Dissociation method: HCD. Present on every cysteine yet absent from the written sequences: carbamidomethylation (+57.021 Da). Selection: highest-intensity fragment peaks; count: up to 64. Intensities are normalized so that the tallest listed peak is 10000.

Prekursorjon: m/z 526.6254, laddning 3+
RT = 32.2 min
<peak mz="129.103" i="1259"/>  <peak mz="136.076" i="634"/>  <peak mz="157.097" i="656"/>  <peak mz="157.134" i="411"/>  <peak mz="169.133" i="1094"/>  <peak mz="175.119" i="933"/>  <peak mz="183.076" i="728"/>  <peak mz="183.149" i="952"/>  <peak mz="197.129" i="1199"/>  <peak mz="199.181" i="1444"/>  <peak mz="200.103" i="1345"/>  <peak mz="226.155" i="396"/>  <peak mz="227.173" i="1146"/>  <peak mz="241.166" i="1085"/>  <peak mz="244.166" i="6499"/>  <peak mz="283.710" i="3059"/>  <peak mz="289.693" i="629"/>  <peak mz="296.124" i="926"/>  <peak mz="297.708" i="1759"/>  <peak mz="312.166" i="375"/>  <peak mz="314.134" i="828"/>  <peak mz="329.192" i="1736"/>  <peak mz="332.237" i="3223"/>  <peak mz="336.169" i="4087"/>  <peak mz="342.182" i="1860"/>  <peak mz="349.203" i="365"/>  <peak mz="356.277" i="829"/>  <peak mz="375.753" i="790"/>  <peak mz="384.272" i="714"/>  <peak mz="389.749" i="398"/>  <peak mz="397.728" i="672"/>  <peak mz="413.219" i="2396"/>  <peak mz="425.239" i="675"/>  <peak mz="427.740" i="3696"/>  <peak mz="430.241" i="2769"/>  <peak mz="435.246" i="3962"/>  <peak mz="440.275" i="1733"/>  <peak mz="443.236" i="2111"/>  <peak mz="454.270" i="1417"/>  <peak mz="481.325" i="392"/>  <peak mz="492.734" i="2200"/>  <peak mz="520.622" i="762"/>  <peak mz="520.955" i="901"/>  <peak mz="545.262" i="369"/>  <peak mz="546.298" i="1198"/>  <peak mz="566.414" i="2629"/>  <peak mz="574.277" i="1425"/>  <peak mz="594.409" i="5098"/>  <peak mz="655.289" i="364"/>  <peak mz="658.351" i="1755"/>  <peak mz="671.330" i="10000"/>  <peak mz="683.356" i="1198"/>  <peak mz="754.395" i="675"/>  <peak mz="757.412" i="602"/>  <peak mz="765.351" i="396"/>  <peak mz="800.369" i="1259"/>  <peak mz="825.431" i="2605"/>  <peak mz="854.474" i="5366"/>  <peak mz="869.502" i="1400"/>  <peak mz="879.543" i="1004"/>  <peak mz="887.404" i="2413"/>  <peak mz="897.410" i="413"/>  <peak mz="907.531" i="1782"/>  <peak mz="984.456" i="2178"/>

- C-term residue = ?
  R, that is, arginine.

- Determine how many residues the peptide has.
  The peptide is 14 residues long.

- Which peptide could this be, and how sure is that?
  RKVPLPSEPMNPGR (99%)

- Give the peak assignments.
  175.119 -> y1; 329.192 -> y3; 443.236 -> y4; 574.277 -> y5; 671.330 -> y6; 336.169 -> y6^2; 800.369 -> y7; 887.404 -> y8; 984.456 -> y9; 492.734 -> y9^2; 384.272 -> b3; 481.325 -> b4; 241.166 -> b4^2; 594.409 -> b5; 297.708 -> b5^2; 389.749 -> b7^2; 907.531 -> b8; 454.270 -> b8^2; 312.166 -> y3-17; 356.277 -> a3; 566.414 -> a5; 879.543 -> a8; 520.622 -> parent-18^3; 169.133 -> int. VP-28; 197.129 -> int. VP; 296.124 -> int. PSE-18; 314.134 -> int. PSE; 520.955 -> parent-18^3+i

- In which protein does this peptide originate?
  UBX domain-containing protein 11 (UBXN11, Q5T124), residues 12 to 25.

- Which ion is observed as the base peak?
  m/z 671.330: y6, the last 6 residues (PMNPGR), charge 1+.

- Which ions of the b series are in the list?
  b3, b4, b5, b7 and b8.

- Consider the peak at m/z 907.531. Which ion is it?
  The signal at m/z 907.531 corresponds to b8, namely the first 8 residues (RKVPLPSE), charge 1+.